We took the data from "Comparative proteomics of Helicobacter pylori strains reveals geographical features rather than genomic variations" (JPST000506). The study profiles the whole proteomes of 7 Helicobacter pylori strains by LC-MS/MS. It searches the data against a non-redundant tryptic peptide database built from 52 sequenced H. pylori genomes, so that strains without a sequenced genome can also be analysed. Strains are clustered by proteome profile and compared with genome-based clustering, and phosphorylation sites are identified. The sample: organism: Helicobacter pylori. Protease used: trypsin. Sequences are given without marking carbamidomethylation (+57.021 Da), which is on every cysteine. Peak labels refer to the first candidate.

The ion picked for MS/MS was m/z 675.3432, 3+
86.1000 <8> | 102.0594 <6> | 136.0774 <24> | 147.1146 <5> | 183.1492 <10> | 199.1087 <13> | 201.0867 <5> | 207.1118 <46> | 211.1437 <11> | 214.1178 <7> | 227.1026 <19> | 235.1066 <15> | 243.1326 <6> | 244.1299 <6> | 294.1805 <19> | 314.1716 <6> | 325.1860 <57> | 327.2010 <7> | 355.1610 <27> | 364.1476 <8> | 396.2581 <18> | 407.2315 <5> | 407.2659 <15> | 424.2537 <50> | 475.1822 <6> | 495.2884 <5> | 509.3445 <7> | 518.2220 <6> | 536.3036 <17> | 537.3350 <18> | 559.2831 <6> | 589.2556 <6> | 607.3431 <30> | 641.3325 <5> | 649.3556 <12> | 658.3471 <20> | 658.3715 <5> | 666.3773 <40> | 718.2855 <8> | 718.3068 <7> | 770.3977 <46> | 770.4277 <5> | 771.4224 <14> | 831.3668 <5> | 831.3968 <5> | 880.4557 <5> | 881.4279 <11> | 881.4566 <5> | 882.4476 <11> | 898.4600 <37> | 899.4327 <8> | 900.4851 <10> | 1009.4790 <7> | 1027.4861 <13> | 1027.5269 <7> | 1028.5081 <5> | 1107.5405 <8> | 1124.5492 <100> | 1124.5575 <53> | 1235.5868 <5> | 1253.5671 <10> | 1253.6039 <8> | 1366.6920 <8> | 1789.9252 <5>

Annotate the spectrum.
147.1146 y_1 +K; 294.1805 y_2 +F; 407.2659 y_3 +L; 536.3036 y_4 +E; 607.3431 y_5 +A; 770.3977 y_6 +Y; 898.4600 y_7 +Q; 1027.5269 y_8 +E; 1124.5575 y_9 +P; 1253.6039 y_10 +E; 1366.6920 y_11 +L; 1789.9252 y_15; 235.1066 b_2 +AY; 559.2831 b_5 +PLN; 658.3471 b_6 +V; 900.4851 b_8 +LE; 880.4557 y_7-H2O; 881.4279 y_7-NH3; 1009.4790 y_8-H2O; 1107.5405 y_9-NH3; 1235.5868 y_10-H2O; 641.3325 b_6-NH3; 207.1118 a_2; 183.1492 PL-CO internal; 199.1087 EP-CO internal; 201.0867 AE internal; 211.1437 PL internal; 214.1178 NV internal; 227.1026 EP internal; 243.1326 LE internal; 314.1716 AEL internal; 325.1860 PLN internal; 327.2010 LNV internal; 355.1610 PEQ internal; 364.1476 YAE internal; 424.2537 PLNV internal; 518.2220 PEQY internal; 537.3350 PLNVL internal; 589.2556 PEQYA internal; 666.3773 PLNVLE internal; 718.3068 PEQYAE internal; 136.0774 imm(Y); 881.4566 y_7-H2O isotope

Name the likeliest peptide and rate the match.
{"AYPLNVLEPEQYAELFK": "99%"}

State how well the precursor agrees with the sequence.
A theoretical m/z of 675.3507 puts the error at -11.1 ppm.

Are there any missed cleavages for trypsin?
Missed cleavages: none.

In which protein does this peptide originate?
Enoyl-ACP reductase (F7218_01660, A0A1Q4N084, Helicobacter pylori), residues 64 to 80 (other genes whose proteins hold it: 2).